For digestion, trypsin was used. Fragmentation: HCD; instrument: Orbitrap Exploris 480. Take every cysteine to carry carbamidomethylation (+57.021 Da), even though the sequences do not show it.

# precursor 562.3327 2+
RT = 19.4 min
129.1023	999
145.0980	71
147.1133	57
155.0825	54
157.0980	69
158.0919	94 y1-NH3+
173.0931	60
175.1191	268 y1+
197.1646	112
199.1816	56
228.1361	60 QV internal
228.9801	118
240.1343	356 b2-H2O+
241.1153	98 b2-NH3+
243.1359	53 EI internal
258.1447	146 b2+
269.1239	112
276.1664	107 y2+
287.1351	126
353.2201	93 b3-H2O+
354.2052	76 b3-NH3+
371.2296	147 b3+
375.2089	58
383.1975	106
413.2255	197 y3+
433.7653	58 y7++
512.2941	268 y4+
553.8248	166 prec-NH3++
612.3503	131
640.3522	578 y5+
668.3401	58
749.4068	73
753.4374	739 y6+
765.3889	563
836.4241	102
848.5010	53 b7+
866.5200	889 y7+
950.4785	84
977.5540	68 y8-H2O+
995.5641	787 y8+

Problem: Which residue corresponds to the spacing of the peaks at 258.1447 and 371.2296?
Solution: Measured gap 113.0849 versus residue mass 113.0841: a match to leucine or isoleucine (L/I).

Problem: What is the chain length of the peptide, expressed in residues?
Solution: It has 9 residues.

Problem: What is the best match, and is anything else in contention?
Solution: KEILQVHTR 99%

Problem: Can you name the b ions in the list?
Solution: b2, b3 and b7.

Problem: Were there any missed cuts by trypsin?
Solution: 1, namely after K1.